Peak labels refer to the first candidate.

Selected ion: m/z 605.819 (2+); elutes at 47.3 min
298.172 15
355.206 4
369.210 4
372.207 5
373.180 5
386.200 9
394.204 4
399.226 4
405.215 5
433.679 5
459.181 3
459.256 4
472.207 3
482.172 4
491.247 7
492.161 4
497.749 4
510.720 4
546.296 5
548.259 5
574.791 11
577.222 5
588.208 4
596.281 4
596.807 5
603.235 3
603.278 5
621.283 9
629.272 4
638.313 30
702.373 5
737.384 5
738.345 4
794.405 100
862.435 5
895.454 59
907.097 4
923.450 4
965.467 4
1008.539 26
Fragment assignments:
m/z 386.20: y3-H2O
m/z 399.23: b4-H2O
m/z 405.22: int TGVF
m/z 491.25: y4
m/z 546.30: y10-H2O++
m/z 621.28: y5-NH3
m/z 638.31: y5
m/z 737.38: y6
m/z 794.41: y7
m/z 895.45: y8
m/z 1008.54: y9
Putative peptide: TTITGVFSEQK [0.99]
Modifications: none
Chemical formula: C53H87N13O19
Calculated monoisotopic mass: 1209.6241 Da
Backbone bonds with an ion: 6 of 10
Organism: Flavobacterium johnsoniae
Measured neutral mass: 1209.623 Da
Stretches of unproven order: S8-K11

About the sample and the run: Organism of origin: Flavobacterium johnsoniae. Conditions of this sample: medium: CYE medium. The digesting enzyme was trypsin. The data come from timsTOF Pro.